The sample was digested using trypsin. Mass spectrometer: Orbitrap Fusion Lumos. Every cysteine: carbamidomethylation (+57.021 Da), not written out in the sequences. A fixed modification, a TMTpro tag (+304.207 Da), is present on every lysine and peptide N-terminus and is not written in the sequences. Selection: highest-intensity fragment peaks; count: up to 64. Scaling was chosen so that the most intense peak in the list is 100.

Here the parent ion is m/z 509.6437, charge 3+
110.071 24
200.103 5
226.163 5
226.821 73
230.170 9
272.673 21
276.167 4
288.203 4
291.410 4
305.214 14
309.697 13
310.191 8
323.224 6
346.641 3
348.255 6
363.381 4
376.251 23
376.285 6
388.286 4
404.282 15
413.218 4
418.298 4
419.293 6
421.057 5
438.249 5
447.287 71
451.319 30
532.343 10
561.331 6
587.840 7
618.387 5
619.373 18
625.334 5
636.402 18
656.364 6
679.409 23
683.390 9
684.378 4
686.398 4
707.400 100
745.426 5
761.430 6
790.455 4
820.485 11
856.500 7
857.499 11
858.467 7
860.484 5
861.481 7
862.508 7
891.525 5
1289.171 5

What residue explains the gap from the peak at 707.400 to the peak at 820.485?
The residue mass of leucine or isoleucine (L/I) is 113.084, which matches the gap of 113.085.

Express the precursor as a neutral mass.
First m/z − 1.00728, then × 3: 1525.909 Da.

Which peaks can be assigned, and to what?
[(451.32, "y1 +K"), (226.16, "y1^2"), (636.40, "y3 +QG"), (376.25, "b1 +A"), (447.29, "b2 +A"), (707.40, "b4 +PY"), (820.49, "b5 +L"), (891.53, "b6 +A"), (618.39, "y3-H2O"), (619.37, "y3-NH3"), (310.19, "y3-NH3^2"), (348.26, "a1"), (419.29, "a2"), (679.41, "a4"), (200.10, "int(AQ)"), (305.21, "intact tag")]

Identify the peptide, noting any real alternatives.
1. AAPYLAQGK | 0.98

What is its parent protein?
EcxA zinc-binding domain-containing protein (Bd1841, Q6MM07), residues 690 to 698.